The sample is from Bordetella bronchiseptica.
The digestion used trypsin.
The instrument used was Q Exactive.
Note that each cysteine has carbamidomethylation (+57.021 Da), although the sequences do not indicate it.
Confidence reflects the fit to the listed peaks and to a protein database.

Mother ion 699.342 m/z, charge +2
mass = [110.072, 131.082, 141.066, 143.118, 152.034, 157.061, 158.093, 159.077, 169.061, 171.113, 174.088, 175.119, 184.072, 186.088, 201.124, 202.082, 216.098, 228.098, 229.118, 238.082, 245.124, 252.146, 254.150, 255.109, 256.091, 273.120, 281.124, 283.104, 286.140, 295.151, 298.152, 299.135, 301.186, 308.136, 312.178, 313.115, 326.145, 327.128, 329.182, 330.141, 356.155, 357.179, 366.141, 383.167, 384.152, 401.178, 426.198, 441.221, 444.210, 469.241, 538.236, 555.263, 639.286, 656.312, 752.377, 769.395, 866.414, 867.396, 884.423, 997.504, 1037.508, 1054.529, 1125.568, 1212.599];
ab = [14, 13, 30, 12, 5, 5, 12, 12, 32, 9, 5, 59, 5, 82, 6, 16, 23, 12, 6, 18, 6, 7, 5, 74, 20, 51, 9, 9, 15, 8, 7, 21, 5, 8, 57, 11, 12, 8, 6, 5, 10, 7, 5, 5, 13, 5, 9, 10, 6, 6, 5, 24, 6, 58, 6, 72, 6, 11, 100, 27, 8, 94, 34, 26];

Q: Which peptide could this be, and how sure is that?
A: ANSAGLDLTNEHR (secure)

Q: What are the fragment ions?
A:
y1	175.119
y2	312.178
y3	441.221
y4	555.263
y5	656.312
y6	769.395
y7	884.423
y8	997.504
y9	1054.529
y10	1125.568
y11	1212.599
b2	186.088
b3	273.120
b5	401.178
y2-NH3	295.151
y4-NH3	538.236
y5-NH3	639.286
y6-NH3	752.377
y7-H2O	866.414
y7-NH3	867.396
y9-NH3	1037.508
b2-NH3	169.061
b3-H2O	255.109
b3-NH3	256.091
b4-H2O	326.145
b4-NH3	327.128
b5-H2O	383.167
b5-NH3	384.152
a2	158.093
a3	245.124
SA-CO internal	131.082
SA-H2O internal	141.066
GL-CO internal	143.118
SA internal	159.077
GL internal	171.113
NS-CO internal	174.088
NS-H2O internal	184.072
LD-CO internal	201.124
NS internal	202.082
TN internal	216.098
LD internal	229.118
GLD internal	286.140
LTN internal	329.182
NSAG internal	330.141
AGLD internal	357.179
DLTN internal	444.210
H immonium	110.072

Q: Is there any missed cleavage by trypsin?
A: Zero missed sites.

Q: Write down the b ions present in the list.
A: b2, b3 and b5.

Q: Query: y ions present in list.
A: y1, y2, y3, y4, y5, y6, y7, y8, y9, y10 and y11.

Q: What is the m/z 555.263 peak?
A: m/z: 555.263 | Ion: y4 | Description: the last 4 residues (NEHR), charge 1+